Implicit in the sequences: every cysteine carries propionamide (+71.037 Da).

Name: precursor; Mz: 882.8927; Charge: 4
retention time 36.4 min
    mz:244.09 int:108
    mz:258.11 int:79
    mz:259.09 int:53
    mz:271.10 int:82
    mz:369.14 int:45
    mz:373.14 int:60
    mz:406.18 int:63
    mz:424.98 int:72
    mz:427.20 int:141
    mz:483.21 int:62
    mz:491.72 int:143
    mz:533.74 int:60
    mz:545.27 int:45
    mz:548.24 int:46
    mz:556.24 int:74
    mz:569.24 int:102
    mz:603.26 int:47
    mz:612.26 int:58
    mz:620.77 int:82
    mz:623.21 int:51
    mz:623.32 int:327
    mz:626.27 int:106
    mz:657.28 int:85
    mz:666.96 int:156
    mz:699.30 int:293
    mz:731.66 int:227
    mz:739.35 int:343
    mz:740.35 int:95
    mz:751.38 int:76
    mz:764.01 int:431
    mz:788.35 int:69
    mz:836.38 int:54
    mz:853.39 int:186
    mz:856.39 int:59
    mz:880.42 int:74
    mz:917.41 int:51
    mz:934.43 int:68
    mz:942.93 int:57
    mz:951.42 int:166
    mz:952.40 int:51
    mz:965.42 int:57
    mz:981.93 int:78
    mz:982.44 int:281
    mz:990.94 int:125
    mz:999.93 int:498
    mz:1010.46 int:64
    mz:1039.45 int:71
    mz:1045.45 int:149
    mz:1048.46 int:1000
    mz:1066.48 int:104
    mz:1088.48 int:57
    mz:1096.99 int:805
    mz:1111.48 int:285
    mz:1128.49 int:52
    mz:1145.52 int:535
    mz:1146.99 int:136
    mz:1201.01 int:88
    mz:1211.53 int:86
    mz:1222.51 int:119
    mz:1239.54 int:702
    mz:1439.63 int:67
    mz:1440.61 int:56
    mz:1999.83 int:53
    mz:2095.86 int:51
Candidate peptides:
#1 GHPNYGLNEEQPPPPPYSDQACGEEQPVRHD: 0.99
Modifications: only the fixed ones | Calculated mass: 3527.5437 Da | Mass error: -0.6 ppm | Matched intensity: 86% | Backbone bonds with an ion: 20 of 30 | Species: Mus musculus | Measured neutral mass: 3527.542 Da | Residues whose order the peaks leave open: G1-N4, P16-D19, Q20-A21, G23-E24, P27-V28, H30-D31
Ions assigned:
244.09  NE internal
258.11  EQ internal
259.09  EE internal
271.10  y2
373.14  NEE internal
406.18  b4
427.20  y3
483.21  b9-NH3^2
491.72  b9^2
545.27  PNYGL internal
556.24  b10^2
569.24  b5
612.26  y10-NH3^2
620.77  y10^2
623.32  y5
626.27  b6
666.96  y17^3
699.30  y18^3
731.66  y19^3
739.35  b7
751.38  y6
764.01  y20^3
836.38  b8-NH3
853.39  b8
880.42  y7
951.42  y16^2
965.42  b9-NH3
982.44  b9
990.94  y17-H2O^2
999.93  y17^2
1039.45  y18-H2O^2
1045.45  b19^2
1048.46  y18^2
1066.48  y9
1088.48  y19-NH3^2
1096.99  y19^2
1111.48  b10
1145.52  y20^2
1201.01  y21-NH3^2
1222.51  b11-NH3
1239.54  b11
1439.63  y12

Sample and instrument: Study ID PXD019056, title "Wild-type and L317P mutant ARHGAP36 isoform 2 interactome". The sample was taken from Mus musculus. Experimental condition: strain: NIH-3T3; material: fibroblast cells; treatment: retroviral transduction of ARHGAP36-LAP; time: 24 hours after transduction; medium: DMEM with 10% calf serum; extract: LAP tandem affinity purification (anti-GFP and S-protein beads), on-bead digest. Cleaved with trypsin.